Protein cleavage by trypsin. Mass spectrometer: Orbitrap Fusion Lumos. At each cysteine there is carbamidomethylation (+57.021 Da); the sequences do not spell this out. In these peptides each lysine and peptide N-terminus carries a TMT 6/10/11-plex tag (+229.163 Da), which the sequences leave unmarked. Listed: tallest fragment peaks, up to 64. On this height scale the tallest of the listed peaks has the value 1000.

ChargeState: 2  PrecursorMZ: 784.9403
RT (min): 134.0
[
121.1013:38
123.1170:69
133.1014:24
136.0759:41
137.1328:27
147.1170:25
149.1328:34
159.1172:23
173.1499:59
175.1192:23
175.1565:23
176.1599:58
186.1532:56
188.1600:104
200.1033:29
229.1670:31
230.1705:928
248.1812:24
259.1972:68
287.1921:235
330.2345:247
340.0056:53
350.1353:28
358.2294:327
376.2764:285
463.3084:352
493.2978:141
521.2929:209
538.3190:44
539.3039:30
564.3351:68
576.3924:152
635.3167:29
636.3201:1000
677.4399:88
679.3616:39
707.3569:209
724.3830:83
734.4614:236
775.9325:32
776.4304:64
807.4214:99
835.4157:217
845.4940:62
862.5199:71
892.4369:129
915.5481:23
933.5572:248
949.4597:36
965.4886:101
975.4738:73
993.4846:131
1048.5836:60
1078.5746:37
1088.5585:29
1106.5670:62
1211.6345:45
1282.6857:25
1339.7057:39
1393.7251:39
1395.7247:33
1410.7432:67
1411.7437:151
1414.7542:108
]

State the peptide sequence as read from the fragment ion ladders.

Precursor at m/z 784.9403 and 2+, hence neutral mass 1567.866 Da.

From the C-terminus, the y series, with water plus one proton (19.018) as its origin:
y1 376.2764: +357.2586 = K(+229.16)
y2 463.3084: +87.0320 = S
y3 576.3924: +113.0840 = L/I
y4 677.4399: +101.0475 = T
y5 734.4614: +57.0215 = G
y6 862.5199: +128.0585 = Q
y7 933.5572: +71.0373 = A
y8 1048.5836: +115.0264 = D
y10 1282.6857: +234.1021 = a gap that fits A + Y, or F + S, or H + P (order open)
What is left from the last y ion to MH+: 286.19 = G with the terminal +229.16

b series, reading in from the N-terminus, initial value a proton (1.007):
b1 287.1921: +286.1848 = G with the terminal +229.16
b2 358.2294: +71.0373 = A
b3 521.2929: +163.0635 = Y
b4 636.3201: +115.0272 = D
b5 707.3569: +71.0368 = A
b6 835.4157: +128.0588 = Q
b7 892.4369: +57.0212 = G
b8 993.4846: +101.0477 = T
b9 1106.5670: +113.0824 = L/I
The whole peptide (MH+ - H2O) lies 444.30 above the last b ion, matching a gap that fits K(+229.16) + S (order open)

The sequence assigned to this spectrum is GAYDAQGTLSK, and its computed mass is 1567.861 Da. The ladders do not distinguish L from I.

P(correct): 0.99
Matched peaks: b4+ 636.3201; tag ion 230.1705; y2+ 463.3084; b2+ 358.2294; y1+ 376.2764; y7+ 933.5572; a2+ 330.2345; y5+ 734.4614; b1+ 287.1921; b6+ 835.4157; b5+ 707.3569; b3+ 521.2929; y3+ 576.3924; a3+ 493.2978; b8+ 993.4846; b7+ 892.4369; a8+ 965.4886; a6+ 807.4214; y4+ 677.4399; b8-H2O+ 975.4738; y6+ 862.5199; a1+ 259.1972; parent-NH3++ 776.4304; b9+ 1106.5670; y6-NH3+ 845.4940; y8+ 1048.5836; imm Y 136.0759; a5+ 679.3616; a9+ 1078.5746; parent-H2O++ 775.9325; b9-H2O+ 1088.5585; internal AQ 200.1033; internal AYD 350.1353; y10+ 1282.6857; y7-H2O+ 915.5481